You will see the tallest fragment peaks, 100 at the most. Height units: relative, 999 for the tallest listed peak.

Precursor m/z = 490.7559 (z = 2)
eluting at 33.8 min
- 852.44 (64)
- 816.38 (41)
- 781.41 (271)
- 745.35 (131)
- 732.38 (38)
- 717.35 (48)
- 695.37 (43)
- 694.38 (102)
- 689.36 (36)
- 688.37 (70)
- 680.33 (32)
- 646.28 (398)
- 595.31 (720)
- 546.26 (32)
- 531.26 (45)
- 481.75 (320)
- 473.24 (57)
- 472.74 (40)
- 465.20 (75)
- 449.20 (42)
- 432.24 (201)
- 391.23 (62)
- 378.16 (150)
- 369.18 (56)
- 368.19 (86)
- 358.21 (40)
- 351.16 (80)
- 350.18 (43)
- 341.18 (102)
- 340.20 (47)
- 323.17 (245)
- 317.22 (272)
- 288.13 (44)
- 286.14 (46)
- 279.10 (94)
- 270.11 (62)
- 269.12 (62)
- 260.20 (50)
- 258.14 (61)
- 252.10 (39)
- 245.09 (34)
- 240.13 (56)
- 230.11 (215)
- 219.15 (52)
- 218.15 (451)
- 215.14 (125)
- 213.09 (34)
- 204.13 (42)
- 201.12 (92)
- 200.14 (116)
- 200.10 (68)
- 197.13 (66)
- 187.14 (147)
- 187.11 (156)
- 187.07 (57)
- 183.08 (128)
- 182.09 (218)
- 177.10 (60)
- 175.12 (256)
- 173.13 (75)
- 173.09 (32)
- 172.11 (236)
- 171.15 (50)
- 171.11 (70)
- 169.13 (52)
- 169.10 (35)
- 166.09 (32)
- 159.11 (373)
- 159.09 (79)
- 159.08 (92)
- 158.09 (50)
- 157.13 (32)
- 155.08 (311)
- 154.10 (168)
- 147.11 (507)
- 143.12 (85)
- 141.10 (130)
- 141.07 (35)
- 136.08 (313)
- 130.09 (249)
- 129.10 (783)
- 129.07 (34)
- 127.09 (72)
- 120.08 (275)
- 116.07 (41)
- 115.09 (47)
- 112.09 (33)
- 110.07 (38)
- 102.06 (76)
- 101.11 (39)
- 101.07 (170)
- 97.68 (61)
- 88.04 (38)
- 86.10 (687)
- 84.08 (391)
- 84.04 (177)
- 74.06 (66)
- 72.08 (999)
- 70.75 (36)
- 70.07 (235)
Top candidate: QASVYDVAK (99%)
Chemical formula: C43H69N11O15
Calculated mass: 979.4975 Da
Matched intensity: 65%
Backbone bonds with an ion: 8 of 8
Measured neutral mass: 979.497 Da
Order taken from the database: none
Identified fragments:
* 72.08 = imm(V)
* 84.04 = imm(Q-NH3)
* 84.08 = imm(K-NH3)
* 88.04 = imm(D)
* 101.07 = a1
* 101.11 = imm(K)
* 129.10 = y1-H2O
* 130.09 = y1-NH3
* 136.08 = imm(Y)
* 141.07 = internal-AS-H2O
* 143.12 = internal-VA-CO
* 147.11 = y1
* 159.08 = internal-AS
* 159.11 = internal-SV-CO
* 169.10 = internal-SV-H2O
* 171.11 = internal-VA
* 172.11 = a2
* 182.09 = b2-H2O
* 183.08 = b2-NH3
* 187.11 = internal-SV
* 200.10 = b2
* 200.14 = y2-H2O
* 201.12 = y2-NH3
* 218.15 = y2
* 219.15 = y2 M+1
* 240.13 = internal-ASV-H2O
* 258.14 = internal-ASV
* 269.12 = b3-H2O
* 270.11 = b3-NH3
* 279.10 = internal-YD
* 286.14 = internal-DVA
* 317.22 = y3
* 368.19 = b4-H2O
* 369.18 = b4-NH3
* 378.16 = internal-VYD
* 432.24 = y4
* 449.20 = internal-YDVA
* 465.20 = internal-SVYD
* 481.75 = prec-H2O++
* 531.26 = b5-H2O
* 595.31 = y5
* 646.28 = b6-H2O
* 694.38 = y6
* 745.35 = b7-H2O
* 781.41 = y7
* 816.38 = b8-H2O
* 852.44 = y8

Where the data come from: Enzyme: trypsin. Which instrument and fragmentation? Q Exactive Plus and HCD.